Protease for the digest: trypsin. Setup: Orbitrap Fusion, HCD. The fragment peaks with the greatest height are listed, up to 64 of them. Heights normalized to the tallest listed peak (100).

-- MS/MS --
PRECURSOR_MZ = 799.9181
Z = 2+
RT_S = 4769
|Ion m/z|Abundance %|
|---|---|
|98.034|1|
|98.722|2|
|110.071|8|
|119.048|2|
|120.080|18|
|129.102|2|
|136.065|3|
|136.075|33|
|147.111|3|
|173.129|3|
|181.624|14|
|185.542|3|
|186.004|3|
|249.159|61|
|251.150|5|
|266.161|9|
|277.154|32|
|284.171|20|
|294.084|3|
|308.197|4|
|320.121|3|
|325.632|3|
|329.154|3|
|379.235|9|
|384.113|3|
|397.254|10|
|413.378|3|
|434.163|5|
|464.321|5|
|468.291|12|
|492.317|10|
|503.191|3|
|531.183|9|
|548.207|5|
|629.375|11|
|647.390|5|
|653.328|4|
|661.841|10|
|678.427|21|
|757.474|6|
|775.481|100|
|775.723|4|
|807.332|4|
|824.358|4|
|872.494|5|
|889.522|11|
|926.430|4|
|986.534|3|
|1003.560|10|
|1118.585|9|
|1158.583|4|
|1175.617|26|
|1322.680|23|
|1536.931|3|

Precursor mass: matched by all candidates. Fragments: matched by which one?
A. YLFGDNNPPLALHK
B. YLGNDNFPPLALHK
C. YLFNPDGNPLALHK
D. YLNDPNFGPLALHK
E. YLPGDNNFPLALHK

Choice A (YLFGDNNPPLALHK). Series b and y, matched ions: 14 for A, 10 for B, 9 for C, 8 for D and 8 for E.

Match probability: 99%
Fragment matches: 147.111 -> y1, 284.171 -> y2, 397.254 -> y3, 468.291 -> y4, 678.427 -> y6, 775.481 -> y7, 889.522 -> y8, 1003.560 -> y9, 1118.585 -> y10, 1175.617 -> y11, 1322.680 -> y12, 661.841 -> y12²⁺, 277.154 -> b2, 824.358 -> b7, 129.102 -> y1-H2O, 266.161 -> y2-H2O, 872.494 -> y8-NH3, 986.534 -> y9-NH3, 1158.583 -> y11-NH3, 653.328 -> y12-NH3²⁺, 807.332 -> b7-NH3, 249.159 -> a2, 251.150 -> internal LH, 308.197 -> internal PPL, 320.121 -> internal FGD, 379.235 -> internal PPLA, 434.163 -> internal FGDN, 492.317 -> internal PPLAL, 629.375 -> internal PPLALH, 110.071 -> immonium H, 120.080 -> immonium F, 136.075 -> immonium Y